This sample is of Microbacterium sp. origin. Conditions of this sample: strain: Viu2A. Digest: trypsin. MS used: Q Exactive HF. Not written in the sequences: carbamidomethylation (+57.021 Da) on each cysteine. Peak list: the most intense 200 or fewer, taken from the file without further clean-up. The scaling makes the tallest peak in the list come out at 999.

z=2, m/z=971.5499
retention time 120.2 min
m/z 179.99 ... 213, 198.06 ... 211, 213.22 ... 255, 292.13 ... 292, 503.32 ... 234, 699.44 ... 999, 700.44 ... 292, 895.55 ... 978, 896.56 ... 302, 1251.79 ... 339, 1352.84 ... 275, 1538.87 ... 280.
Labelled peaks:
  503.32 y5
  699.44 y7 +PV
  895.55 y9 +PV
  292.13 b3 +SGF
  700.44 y7 isotope
  896.56 y9 isotope
Sequences that fit:
* SGFLGETLELPVPVGTVVK	60%
* another sequence or form	40%
Precursor neutral mass: 1941.085 Da